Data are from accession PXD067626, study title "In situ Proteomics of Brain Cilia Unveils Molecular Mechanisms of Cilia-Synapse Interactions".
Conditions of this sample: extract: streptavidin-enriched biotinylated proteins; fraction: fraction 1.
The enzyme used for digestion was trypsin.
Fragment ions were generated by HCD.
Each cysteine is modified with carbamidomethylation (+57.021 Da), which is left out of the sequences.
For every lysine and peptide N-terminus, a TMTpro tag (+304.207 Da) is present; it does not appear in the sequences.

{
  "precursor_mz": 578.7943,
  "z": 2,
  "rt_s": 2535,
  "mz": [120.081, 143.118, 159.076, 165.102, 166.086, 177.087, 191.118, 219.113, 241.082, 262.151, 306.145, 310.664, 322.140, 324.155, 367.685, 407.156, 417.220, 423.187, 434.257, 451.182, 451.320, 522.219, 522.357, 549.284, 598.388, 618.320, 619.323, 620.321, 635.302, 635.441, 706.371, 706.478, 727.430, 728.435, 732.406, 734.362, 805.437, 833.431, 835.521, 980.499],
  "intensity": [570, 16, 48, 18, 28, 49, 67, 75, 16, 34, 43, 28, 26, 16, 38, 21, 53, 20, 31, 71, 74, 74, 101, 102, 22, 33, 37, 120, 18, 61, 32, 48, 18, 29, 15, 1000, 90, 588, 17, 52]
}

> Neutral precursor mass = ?
1155.574 Da = 2 × (m/z − 1.00728).

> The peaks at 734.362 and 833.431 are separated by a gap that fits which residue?
Observed 99.069, residue mass 99.068, matched to valine (V).

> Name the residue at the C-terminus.
Serine [S].

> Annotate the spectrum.
177.087: y2+; 324.155: y3+; 434.257: b1+; 549.284: b2+; 620.321: b3+; 734.362: b4+; 833.431: b5+; 980.499: b6+; 159.076: y2-H2O+; 306.145: y3-H2O+; 706.371: a4+; 805.437: a5+; 191.118: internal FA-CO; 219.113: internal FA; 120.081: imm. F

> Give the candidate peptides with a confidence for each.
EDANVFAS
Confidence in the match: 0.99